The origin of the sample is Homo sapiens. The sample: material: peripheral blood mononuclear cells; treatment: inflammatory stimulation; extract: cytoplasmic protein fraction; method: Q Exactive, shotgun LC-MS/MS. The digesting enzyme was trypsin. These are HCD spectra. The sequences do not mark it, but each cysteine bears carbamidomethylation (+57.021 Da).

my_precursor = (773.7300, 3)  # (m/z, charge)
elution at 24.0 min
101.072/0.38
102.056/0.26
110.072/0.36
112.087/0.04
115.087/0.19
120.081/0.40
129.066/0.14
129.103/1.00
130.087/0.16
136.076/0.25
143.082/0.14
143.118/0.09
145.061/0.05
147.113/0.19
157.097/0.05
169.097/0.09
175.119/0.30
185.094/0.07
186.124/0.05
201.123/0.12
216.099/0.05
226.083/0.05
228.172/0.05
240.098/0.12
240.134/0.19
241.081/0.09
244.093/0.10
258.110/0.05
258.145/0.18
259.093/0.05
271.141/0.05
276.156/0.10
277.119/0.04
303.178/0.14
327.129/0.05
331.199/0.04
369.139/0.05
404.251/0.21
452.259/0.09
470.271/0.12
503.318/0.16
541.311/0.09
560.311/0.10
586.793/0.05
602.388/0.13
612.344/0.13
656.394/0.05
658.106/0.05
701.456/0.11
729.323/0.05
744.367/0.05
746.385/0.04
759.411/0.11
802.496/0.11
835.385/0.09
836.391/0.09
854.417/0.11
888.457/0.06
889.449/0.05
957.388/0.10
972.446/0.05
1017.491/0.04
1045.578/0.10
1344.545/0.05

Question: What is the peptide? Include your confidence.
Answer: AAQKAAAFEEQENETVVVKEK (prob. 0.99)

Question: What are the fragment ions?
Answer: Q immonium (101.072), E immonium (102.056), a2+ (115.087), F immonium (120.081), y1-H2O+ (129.103), y1-NH3+ (130.087), b2+ (143.082), y1+ (147.113), y2-H2O+ (258.145), b3+ (271.141), y2+ (276.156), y3+ (404.251), b5-H2O+ (452.259), b5+ (470.271), y4+ (503.318), b6+ (541.311), y5+ (602.388), b7+ (612.344), y6+ (701.456), b8+ (759.411), y7+ (802.496), y14++ (854.417), b9+ (888.457), b10+ (1017.491), y9+ (1045.578)

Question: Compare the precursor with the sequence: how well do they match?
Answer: We calculate m/z 773.7324, so the error is -3.1 ppm.

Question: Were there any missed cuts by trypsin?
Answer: Count: 2. Location: after K4 and K19.

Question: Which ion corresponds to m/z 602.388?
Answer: The identity of the m/z 602.388 peak is y5+: the last 5 residues (VVKEK), charge 1+.